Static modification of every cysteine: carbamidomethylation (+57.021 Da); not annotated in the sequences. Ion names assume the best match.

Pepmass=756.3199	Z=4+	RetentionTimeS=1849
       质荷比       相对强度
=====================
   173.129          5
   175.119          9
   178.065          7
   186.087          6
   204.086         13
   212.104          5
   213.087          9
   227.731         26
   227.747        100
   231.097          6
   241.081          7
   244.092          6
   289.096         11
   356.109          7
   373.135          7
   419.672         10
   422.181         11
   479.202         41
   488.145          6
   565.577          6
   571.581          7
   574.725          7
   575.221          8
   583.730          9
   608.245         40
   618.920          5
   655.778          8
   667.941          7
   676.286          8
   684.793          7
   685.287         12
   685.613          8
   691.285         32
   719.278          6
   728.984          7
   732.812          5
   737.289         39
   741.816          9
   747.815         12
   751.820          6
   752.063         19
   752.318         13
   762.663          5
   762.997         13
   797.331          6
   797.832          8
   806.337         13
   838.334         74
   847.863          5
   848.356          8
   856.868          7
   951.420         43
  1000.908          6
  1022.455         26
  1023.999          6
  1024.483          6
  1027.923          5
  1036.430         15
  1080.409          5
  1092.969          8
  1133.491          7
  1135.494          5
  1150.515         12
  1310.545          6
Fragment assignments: 175.119 (y1 +R); 422.181 (y3 +SC); 479.202 (y4 +G); 608.245 (y5 +E); 737.289 (y6 +E); 838.334 (y7 +T); 419.672 (y7^2); 951.420 (y8 +L); 1022.455 (y9 +A); 1150.515 (y10 +Q); 1310.545 (y11 +C); 655.778 (y11^2); 373.135 (b3 +QED); 684.793 (b13^2); 741.816 (b14^2 +N); 806.337 (b15^2 +E); 856.868 (b16^2 +T); 1000.908 (b18^2 +CQ); 1036.430 (b19^2 +A); 1092.969 (b20^2 +L); 231.097 (y4-H2O^2); 719.278 (y6-H2O); 1133.491 (y10-NH3); 241.081 (b2-NH3); 356.109 (b3-NH3); 1080.409 (b10-NH3); 583.730 (b11-H2O^2); 676.286 (b13-NH3^2); 732.812 (b14-H2O^2); 797.331 (b15-H2O^2); 797.832 (b15-NH3^2); 847.863 (b16-H2O^2); 848.356 (b16-NH3^2); 751.820 (precursor-H2O^4); 752.063 (precursor-NH3^4); 186.087 (int. AN); 244.092 (int. NE); 289.096 (int. CQ); 752.318 (precursor-NH3^4+i)
Possible identities:
1. QEDCPGSHSVSLANETCQALTEEGSCR, probability 0.99
Error: +0.2 ppm; Matched intensity: 63%; Cleavages seen: 14 of 26

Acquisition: The peptides result from digestion with trypsin. Fragmentation = HCD.